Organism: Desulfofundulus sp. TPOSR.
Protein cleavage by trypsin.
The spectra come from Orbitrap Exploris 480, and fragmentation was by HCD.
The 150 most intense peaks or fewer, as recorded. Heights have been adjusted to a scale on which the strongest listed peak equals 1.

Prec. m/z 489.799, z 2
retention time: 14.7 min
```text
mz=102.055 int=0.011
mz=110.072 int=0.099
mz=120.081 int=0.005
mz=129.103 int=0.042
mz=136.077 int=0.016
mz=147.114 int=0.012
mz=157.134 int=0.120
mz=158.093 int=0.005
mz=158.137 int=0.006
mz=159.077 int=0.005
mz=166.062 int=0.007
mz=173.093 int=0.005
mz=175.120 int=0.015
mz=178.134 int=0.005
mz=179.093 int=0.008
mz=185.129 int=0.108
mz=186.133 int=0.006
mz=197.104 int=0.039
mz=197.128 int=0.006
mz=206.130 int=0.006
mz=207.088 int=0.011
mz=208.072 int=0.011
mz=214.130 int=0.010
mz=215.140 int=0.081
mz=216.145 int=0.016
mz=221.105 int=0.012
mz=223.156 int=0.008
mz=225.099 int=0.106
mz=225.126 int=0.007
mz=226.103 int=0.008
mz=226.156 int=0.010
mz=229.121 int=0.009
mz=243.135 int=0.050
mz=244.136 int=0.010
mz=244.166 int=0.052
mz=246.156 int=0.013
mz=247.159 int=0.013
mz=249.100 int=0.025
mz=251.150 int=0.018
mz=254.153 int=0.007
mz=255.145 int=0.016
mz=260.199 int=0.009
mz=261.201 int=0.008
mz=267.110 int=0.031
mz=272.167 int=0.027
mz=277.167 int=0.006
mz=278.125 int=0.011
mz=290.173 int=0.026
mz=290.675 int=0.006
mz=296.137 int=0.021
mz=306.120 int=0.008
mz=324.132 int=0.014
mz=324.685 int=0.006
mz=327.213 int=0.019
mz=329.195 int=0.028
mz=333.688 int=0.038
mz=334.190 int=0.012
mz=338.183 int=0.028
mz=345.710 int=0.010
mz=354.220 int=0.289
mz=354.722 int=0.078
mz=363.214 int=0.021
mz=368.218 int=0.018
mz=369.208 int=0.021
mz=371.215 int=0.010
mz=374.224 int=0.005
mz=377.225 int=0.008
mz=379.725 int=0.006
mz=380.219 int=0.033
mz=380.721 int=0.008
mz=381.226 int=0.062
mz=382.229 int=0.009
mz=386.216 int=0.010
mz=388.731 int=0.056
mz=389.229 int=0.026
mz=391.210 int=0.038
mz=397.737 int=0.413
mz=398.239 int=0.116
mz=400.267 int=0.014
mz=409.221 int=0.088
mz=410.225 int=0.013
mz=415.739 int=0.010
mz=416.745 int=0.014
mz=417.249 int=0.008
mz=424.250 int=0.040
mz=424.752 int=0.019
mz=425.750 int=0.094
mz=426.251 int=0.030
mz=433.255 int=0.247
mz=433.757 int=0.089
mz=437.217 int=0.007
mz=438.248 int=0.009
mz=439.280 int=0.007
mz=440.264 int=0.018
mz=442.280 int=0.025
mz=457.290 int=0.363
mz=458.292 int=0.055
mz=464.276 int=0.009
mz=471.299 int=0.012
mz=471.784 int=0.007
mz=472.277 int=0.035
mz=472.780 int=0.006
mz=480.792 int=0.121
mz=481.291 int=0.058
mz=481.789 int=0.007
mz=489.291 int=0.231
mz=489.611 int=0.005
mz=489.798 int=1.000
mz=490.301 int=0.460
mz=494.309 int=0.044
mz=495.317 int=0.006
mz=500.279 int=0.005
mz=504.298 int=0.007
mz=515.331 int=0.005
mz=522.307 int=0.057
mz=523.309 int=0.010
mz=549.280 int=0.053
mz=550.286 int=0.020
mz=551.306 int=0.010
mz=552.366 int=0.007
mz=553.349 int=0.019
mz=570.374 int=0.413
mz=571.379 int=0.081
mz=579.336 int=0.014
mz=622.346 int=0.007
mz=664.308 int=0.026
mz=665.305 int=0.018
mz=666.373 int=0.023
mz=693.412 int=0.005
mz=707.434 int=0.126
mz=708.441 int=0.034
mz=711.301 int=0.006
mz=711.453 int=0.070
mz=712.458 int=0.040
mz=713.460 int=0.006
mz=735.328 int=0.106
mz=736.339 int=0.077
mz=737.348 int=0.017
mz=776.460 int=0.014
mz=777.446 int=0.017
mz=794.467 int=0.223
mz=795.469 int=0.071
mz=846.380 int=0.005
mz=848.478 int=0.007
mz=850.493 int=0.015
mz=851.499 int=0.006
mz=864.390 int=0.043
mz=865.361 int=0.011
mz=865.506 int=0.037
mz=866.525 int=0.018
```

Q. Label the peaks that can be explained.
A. 110.072 = imm H, 129.103 = y1-H2O, 147.114 = y1, 157.134 = a2, 158.137 = a2 isotope, 159.077 = internal AS, 185.129 = b2, 186.133 = b2 isotope, 197.104 = internal SH-CO, 207.088 = internal SH-H2O, 214.130 = internal GR, 223.156 = internal HL-CO, 225.099 = internal SH, 226.103 = internal SH isotope, 226.156 = y2-H2O, 244.166 = y2, 251.150 = internal HL, 254.153 = b3-H2O, 278.125 = internal ASH-H2O, 296.137 = internal ASH, 327.213 = internal LGR, 338.183 = internal SHL, 345.710 = y6-NH3++, 354.220 = y6++, 354.722 = y6++ isotope, 368.218 = b7++, 381.226 = a4, 382.229 = a4 isotope, 388.731 = y7-H2O++, 389.229 = y7-H2O++ isotope, 391.210 = b4-H2O, 397.737 = y7++, 398.239 = y7++ isotope, 400.267 = y3, 409.221 = b4, 410.225 = b4 isotope, 416.745 = b8++, 417.249 = b8++ isotope, 424.250 = y8-H2O++, 424.752 = y8-H2O++ isotope, 433.255 = y8++, 433.757 = y8++ isotope, 439.280 = y4-H2O, 440.264 = y4-NH3, 457.290 = y4, 458.292 = y4 isotope, 464.276 = internal HLGR, 480.792 = prec-H2O++, 481.291 = prec-H2O++ isotope, 481.789 = prec-H2O++ 2nd isotope, 489.798 = prec++, 490.301 = prec++ isotope, 494.309 = a5, 495.317 = a5 isotope, 504.298 = b5-H2O, 522.307 = b5, 523.309 = b5 isotope, 553.349 = y5-NH3, 570.374 = y5, 571.379 = y5 isotope, 707.434 = y6, 708.441 = y6 isotope, 776.460 = y7-H2O, 777.446 = y7-NH3, 794.467 = y7, 795.469 = y7 isotope, 848.478 = y8-NH3, 865.506 = y8

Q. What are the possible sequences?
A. LASHLGRPK [99%]